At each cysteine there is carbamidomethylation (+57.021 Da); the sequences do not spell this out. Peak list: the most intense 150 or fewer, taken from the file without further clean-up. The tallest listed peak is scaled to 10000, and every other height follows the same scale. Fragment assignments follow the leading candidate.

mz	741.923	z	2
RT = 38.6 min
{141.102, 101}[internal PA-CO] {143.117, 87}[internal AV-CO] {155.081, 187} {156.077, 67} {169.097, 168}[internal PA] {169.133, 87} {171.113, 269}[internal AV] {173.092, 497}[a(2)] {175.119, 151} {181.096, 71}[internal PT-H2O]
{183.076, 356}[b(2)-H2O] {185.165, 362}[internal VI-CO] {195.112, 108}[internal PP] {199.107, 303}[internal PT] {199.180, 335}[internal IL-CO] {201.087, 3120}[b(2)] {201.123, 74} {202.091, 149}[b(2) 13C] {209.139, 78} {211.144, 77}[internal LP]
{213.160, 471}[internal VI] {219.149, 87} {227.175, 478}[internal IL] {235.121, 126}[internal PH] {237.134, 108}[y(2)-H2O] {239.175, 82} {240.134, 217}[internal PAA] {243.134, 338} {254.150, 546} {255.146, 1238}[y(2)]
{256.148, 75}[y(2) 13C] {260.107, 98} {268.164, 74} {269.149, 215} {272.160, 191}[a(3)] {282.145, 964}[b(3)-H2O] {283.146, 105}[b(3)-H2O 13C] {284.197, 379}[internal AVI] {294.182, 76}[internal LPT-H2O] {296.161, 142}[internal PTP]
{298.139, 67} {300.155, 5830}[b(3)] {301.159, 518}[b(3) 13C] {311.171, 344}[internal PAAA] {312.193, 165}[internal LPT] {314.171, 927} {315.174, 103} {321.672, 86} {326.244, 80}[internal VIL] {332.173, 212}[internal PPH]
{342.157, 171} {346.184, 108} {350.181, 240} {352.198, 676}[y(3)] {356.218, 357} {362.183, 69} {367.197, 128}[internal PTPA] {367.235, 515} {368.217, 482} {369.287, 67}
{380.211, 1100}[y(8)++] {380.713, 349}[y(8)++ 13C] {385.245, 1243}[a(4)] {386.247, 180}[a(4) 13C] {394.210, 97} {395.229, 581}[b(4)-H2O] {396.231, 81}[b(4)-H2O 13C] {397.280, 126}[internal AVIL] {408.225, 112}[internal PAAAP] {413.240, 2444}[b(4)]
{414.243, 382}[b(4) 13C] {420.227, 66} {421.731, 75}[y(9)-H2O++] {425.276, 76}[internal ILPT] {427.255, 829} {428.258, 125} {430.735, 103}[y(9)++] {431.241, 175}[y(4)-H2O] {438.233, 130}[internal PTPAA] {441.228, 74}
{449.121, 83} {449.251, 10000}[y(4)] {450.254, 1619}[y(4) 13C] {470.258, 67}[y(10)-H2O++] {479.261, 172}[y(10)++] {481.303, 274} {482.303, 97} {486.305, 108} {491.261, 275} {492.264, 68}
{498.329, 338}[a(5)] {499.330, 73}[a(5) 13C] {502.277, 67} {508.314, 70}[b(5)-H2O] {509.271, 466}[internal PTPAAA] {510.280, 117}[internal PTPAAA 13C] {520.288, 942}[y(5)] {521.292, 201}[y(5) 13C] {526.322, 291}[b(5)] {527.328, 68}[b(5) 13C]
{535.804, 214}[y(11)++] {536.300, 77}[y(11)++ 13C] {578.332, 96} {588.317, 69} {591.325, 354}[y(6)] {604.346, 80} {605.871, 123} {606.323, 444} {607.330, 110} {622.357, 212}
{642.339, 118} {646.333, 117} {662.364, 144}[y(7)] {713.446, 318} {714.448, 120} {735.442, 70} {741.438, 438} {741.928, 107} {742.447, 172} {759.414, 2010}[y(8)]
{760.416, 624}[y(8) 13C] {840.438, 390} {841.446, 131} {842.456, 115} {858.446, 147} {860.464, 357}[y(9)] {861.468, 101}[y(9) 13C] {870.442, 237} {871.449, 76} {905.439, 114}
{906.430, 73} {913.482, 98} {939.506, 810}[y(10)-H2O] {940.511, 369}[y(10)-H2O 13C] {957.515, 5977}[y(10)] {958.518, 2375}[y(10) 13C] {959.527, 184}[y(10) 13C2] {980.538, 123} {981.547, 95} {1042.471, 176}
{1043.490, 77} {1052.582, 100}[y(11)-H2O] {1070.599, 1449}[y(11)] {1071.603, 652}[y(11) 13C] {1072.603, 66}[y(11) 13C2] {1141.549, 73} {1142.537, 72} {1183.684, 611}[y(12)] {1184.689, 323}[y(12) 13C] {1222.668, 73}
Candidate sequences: {"EAVILPTPAAAPPHV": 0.99}
Formula: C69H111N17O19
Calculated monoisotopic mass: 1481.8242 Da
Share of listed intensity explained: 82%
Bond coverage: 12 of 14
Precursor neutral mass: 1481.831 Da
Cleavage: one end was not made by the enzyme
Residues the ladder does not order: E1-A2, H14-V15

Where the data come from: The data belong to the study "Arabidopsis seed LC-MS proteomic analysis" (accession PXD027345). Taxonomy: Arabidopsis thaliana. Sample conditions: strain: Columbia-0; material: germinating seeds; genotype: wild type; extract: total protein, chloroform/methanol precipitation, tryptic digest. Proteins were proteolysed with trypsin. Acquisition: HCD on Q Exactive HF.